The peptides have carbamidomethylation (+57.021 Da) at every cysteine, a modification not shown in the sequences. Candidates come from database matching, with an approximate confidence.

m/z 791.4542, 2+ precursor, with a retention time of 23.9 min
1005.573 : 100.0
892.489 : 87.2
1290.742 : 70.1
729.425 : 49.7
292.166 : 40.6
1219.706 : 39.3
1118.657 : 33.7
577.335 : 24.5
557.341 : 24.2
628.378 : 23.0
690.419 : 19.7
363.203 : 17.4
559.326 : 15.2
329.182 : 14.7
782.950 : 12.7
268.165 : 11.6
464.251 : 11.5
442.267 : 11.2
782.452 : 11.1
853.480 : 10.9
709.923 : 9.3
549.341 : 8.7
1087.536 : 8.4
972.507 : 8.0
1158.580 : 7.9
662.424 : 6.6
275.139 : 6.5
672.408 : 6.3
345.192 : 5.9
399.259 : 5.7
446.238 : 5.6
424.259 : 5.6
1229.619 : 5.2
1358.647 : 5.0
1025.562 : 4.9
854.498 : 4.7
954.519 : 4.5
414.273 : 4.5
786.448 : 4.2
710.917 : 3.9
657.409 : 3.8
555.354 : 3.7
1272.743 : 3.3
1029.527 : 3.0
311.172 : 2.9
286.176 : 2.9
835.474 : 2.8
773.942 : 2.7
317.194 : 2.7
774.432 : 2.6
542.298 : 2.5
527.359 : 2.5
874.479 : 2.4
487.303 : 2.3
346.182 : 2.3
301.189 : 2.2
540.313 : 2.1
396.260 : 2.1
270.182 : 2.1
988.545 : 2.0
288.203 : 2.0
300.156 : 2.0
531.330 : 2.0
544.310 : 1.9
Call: YKATILYTAPTAIR
Match confidence: very high
Precursor error: +0.8 ppm
Cleavages seen: 10 of 13
Protein's organism: Myxococcus xanthus
Measured neutral mass: 1580.894 Da
Stretches of unproven order: P10-A12, I13-R14
Ions assigned: 288.203 = y2, 557.341 = y5, 628.378 = y6, 729.425 = y7, 892.489 = y8, 1005.573 = y9, 1118.657 = y10, 1219.706 = y11, 1290.742 = y12, 709.923 = y13^2, 292.166 = b2, 363.203 = b3, 464.251 = b4, 577.335 = b5, 690.419 = b6, 853.480 = b7, 1025.562 = b9, 540.313 = y5-NH3, 874.479 = y8-H2O, 988.545 = y9-NH3, 1272.743 = y12-H2O, 275.139 = b2-NH3, 345.192 = b3-H2O, 446.238 = b4-H2O, 559.326 = b5-H2O, 672.408 = b6-H2O, 835.474 = b7-H2O, 549.341 = a5, 662.424 = a6, 782.452 = precursor-H2O^2, 268.165 = ATI-H2O internal, 286.176 = ATI internal, 301.189 = KAT internal, 399.259 = ATIL internal, 414.273 = KATI internal, 782.950 = precursor-H2O^2 M+1

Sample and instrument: The biological source of the sample is Myxococcus xanthus DK 1622. Sample details: strain: DK1622 background; material: cells. Cleaved with trypsin. The instrument in this experiment was Orbitrap Exploris 480; ions were fragmented by HCD.